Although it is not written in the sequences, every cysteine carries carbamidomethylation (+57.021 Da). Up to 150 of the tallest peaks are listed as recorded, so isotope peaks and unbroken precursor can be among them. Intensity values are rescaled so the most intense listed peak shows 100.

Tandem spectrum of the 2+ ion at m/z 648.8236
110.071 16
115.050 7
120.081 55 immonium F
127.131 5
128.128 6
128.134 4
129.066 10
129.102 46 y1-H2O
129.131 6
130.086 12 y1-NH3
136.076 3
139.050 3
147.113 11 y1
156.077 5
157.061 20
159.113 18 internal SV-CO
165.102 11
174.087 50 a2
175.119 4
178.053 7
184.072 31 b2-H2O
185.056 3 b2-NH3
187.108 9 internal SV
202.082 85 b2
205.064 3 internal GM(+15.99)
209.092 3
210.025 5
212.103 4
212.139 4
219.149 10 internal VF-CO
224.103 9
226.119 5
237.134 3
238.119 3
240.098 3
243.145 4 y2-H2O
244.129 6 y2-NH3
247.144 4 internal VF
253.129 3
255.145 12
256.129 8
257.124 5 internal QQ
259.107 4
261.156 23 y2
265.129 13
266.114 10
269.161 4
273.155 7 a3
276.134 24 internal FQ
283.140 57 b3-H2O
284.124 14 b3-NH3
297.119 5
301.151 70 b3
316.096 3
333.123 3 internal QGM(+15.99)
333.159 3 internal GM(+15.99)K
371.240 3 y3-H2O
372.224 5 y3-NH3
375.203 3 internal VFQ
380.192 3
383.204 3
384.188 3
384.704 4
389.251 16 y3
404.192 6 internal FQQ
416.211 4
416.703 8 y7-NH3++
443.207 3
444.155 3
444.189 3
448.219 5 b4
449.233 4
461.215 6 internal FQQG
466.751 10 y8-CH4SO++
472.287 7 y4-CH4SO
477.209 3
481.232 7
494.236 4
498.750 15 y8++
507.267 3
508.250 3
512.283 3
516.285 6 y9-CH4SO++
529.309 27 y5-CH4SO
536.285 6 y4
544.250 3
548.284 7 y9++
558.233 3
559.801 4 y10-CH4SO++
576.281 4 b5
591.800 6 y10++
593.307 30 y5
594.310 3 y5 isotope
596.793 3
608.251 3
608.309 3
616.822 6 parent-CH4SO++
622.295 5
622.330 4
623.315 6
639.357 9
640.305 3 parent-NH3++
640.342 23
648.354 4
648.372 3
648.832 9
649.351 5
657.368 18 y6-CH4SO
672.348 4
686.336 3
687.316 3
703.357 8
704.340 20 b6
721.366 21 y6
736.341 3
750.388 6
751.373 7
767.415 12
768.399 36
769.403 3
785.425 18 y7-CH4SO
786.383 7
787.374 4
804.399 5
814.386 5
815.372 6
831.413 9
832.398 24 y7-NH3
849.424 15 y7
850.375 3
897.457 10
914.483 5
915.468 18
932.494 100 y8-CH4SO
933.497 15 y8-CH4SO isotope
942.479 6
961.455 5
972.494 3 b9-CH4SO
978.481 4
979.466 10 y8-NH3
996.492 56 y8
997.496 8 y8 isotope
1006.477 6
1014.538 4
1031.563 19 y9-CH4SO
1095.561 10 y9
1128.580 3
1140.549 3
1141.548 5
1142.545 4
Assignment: NSVFQQGM(+15.99)KNK, 0.99
PTMs: oxidation on M8; Formula: C54H89N17O18S; Calculated mass: 1295.6292 Da; Mass error: +2.6 ppm; Matched intensity: 66%; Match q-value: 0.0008; Measured neutral mass: 1295.633 Da; Residues the ladder does not order: none

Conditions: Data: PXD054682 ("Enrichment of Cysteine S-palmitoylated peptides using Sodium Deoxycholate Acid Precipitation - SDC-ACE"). Species listed for the study: Acyrthosiphon pisum and Mus musculus. Experimental condition: material: tissue membrane protein fraction (pooled TMT mix of six tissues); tmt channels: kidney, heart, brain, liver, brown adipose tissue, white adipose tissue (2 replicates each), tissue mixture; extract: SDC-ACE enriched de-palmitoylated peptides; method: TMTpro labelling, high pH RP fractionation, Orbitrap Exploris 480, HCD; fraction: high pH fraction 02. The peptides result from digestion with trypsin. Fragment ions were generated by HCD.